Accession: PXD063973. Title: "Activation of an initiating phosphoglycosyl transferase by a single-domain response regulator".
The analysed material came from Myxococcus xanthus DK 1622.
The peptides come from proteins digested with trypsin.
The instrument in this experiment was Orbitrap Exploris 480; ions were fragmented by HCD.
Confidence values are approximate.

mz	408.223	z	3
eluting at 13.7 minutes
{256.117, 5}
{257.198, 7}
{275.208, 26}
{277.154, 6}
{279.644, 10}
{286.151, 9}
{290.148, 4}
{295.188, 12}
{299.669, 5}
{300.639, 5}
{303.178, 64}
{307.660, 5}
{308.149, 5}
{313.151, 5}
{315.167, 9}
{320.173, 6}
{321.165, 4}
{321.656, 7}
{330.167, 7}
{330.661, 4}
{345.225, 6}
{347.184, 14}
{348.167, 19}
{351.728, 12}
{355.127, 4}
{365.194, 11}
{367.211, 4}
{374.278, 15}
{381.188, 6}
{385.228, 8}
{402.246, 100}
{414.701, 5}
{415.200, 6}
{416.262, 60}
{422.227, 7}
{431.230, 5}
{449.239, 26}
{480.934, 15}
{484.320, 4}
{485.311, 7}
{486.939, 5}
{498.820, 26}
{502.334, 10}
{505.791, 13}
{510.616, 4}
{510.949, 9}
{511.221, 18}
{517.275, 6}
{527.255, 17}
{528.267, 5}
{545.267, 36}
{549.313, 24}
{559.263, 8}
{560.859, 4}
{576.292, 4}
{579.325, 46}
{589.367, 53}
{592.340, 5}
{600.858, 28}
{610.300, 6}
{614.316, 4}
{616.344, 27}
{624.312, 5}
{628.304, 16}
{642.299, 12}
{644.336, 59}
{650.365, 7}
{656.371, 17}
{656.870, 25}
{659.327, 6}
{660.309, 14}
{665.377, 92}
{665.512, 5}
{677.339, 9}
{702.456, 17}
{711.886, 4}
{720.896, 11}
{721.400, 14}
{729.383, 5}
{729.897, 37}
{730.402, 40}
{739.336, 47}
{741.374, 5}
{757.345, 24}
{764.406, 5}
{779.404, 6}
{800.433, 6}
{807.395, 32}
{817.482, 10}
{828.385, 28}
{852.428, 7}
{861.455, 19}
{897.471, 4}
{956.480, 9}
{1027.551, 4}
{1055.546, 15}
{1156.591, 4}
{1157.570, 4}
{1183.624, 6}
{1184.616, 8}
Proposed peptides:
1. ERATSVYLAGR | 99%
Modified residues: none
Calculated mass: 1221.6466 Da
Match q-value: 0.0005
Protein's organism: Myxococcus xanthus
Fragment ions: 286.151 b2; 303.178 y3; 416.262 y4; 517.275 a5; 527.255 b5-H2O; 545.267 b5; 579.325 y5; 616.344 a6; 644.336 b6; 779.404 a7; 807.395 b7
Probable second peptide in the scan: QVHPNTFGVAR (3+), giving 345.225 y3; 365.194 b3; 402.246 y4; 549.313 y5; 576.292 b5; 650.365 y6; 677.339 b6; 764.406 y7; 861.455 y8